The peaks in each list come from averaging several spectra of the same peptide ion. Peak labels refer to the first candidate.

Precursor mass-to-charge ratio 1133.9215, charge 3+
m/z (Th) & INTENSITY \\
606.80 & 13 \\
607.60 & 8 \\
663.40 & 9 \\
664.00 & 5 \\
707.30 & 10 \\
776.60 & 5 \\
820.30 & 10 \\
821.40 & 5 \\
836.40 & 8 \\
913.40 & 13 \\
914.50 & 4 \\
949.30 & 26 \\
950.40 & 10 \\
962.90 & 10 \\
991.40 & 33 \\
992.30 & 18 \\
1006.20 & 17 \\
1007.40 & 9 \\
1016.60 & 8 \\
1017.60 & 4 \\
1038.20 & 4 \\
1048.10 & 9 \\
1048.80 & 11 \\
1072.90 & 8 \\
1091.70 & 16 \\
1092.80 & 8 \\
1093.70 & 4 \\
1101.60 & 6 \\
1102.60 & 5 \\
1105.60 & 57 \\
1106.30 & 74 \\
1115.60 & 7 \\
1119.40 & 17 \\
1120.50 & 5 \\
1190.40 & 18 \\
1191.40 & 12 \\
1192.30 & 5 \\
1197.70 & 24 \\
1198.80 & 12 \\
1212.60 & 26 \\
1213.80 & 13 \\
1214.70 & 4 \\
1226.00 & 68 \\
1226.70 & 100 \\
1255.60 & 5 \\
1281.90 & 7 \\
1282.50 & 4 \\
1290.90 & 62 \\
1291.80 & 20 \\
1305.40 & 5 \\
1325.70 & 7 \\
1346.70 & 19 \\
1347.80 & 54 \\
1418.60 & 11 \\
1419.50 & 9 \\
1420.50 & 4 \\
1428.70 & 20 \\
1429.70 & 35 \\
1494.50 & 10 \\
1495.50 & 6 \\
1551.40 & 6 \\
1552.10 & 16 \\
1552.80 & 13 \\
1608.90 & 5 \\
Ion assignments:
913.40	y8+
1115.60	y10+ +VC
1212.60	y11+ +P
606.80	y11++
1325.70	y12+ +L
663.40	y12++
962.90	y17++
991.40	y18++ +G
1048.10	y19++ +L
1105.60	y20++ +D
1197.70	y22++ +IA
1226.00	y23++ +G
1290.90	y24++ +E
1428.70	y26++ +YI
1494.50	y27++ +M
1552.10	y28++ +D
707.30	b6+
820.30	b7+ +I
949.30	b8+ +E
1006.20	b9+ +G
1119.40	b10+ +I
1190.40	b11+ +A
1305.40	b12+ +D
1418.60	b13+ +L
1038.20	b19++
821.40	b7+ isotope
914.50	y8+ isotope
950.40	b8+ isotope
1120.50	b10+ isotope
1191.40	b11+ isotope
1419.50	b13+ isotope
Candidates, best first:
  ALIDMYIEGIADLGEMILLLPVCPPEEKDAK | 99%
Modifications: none
Cleavages seen: 16 of 30
Protein match: Glutathione S-transferase A1 (GSTA1, P08263)
Position in protein: 90-120
Residues the ladder does not order: A1-I3, E15-L19, V22-C23, P24-K31

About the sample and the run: This sample is of Homo sapiens origin. Dissociation method: CID. Fragment tolerance: 0.5 m/z.